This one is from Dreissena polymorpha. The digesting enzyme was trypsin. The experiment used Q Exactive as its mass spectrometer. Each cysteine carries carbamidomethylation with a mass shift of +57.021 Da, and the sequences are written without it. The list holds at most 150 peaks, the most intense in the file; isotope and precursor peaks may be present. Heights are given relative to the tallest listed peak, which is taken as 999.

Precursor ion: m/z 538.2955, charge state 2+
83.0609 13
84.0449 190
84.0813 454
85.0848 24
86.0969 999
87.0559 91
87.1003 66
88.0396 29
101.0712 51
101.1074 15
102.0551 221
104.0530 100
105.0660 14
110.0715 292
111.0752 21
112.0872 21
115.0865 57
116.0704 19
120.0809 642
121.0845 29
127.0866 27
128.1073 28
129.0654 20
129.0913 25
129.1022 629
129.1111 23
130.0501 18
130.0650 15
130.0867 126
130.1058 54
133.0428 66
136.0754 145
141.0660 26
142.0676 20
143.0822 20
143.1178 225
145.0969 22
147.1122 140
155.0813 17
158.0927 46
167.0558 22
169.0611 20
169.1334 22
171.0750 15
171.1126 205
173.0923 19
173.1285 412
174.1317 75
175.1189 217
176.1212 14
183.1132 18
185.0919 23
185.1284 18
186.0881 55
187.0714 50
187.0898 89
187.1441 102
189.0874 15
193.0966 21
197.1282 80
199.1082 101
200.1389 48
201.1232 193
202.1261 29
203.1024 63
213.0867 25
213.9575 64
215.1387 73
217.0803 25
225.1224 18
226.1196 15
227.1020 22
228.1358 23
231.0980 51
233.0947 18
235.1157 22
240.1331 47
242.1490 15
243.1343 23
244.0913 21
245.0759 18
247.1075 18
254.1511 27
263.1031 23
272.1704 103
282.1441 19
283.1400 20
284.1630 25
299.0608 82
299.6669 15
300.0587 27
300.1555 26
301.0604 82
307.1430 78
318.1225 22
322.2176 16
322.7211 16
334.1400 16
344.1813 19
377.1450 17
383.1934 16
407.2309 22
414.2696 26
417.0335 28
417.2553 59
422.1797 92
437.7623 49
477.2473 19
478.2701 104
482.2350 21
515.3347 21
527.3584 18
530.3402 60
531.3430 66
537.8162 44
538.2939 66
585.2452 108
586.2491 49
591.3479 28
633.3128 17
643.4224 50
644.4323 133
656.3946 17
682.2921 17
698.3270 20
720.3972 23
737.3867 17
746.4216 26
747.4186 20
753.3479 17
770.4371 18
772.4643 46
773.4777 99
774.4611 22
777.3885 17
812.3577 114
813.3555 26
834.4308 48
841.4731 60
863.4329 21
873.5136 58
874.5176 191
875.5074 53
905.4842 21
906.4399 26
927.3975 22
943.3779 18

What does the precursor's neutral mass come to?
Mass (neutral) 1074.576 Da, computed as (m/z − 1.00728) × 2.

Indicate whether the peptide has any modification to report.
Yes. What should be reported: oxidation on M8.

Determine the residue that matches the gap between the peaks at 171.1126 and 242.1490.
gap=71.0364; residue=alanine (A); residue mass=71.0371

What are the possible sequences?
* VAANEIAM[+15.9949]IK [almost certain]

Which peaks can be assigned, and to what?
84.04 -> imm. E-H2O | 84.08 -> imm. K-NH3 | 85.08 -> imm. K-NH3 iso1 | 86.10 -> imm. L/I | 87.06 -> imm. N | 87.10 -> imm. L/I iso1 | 101.11 -> imm. K | 102.06 -> imm. E | 104.05 -> imm. M | 129.10 -> y1-H2O | 130.09 -> y1-NH3 | 143.12 -> a2 | 147.11 -> y1 | 171.11 -> b2 | 242.15 -> b3 | 407.23 -> y3 | 414.27 -> y4-CH4SO | 478.27 -> y4 | 538.29 -> precursor^2 | 591.35 -> y5 | 656.39 -> y6-CH4SO | 720.40 -> y6 | 770.44 -> y7-CH4SO | 834.43 -> y7 | 841.47 -> y8-CH4SO | 905.48 -> y8

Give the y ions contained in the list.
y1, y3, y4, y5, y6, y7 and y8.